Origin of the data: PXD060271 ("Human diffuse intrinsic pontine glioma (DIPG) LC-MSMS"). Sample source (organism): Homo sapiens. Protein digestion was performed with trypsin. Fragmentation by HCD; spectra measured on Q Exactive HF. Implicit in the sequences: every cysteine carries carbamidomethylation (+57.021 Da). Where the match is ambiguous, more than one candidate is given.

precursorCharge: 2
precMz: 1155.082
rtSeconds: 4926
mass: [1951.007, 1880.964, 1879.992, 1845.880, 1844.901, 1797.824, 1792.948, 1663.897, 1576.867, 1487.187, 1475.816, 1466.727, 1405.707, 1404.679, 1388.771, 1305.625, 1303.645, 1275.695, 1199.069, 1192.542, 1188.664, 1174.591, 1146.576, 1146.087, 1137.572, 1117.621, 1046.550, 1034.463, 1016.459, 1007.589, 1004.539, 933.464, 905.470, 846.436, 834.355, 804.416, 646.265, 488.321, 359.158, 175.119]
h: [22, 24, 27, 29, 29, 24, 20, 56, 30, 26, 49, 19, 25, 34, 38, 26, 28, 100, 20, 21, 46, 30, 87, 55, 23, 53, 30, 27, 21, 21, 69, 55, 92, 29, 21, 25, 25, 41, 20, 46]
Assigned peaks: 175.119 is y1, 488.321 is y4, 804.416 is y7, 905.470 is y8, 1004.539 is y9, 1117.621 is y10, 1188.664 is y11, 1275.695 is y12, 1388.771 is y13, 1475.816 is y14, 1576.867 is y15, 1663.897 is y16, 1792.948 is y17, 1879.992 is y18, 1951.007 is y19, 359.158 is b3, 646.265 is b6, 834.355 is b8, 1034.463 is b10, 1192.542 is b12, 1305.625 is b13, 1404.679 is b14, 1016.459 is b10-18, 1146.087 is precursor-18^2+, 1146.576 is precursor-17^2+
Candidate sequences:
* KDDASESTSLSALVTNSDLSLR: 99%
Molecular formula: C94H161N27O40
Calculated mass: 2308.1394 Da
Bond coverage: 15 of 21
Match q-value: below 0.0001
Organism: Homo sapiens
Measured neutral mass: 2308.149 Da
Stretches of unproven order: K1-D3, N16-D18, L19-L21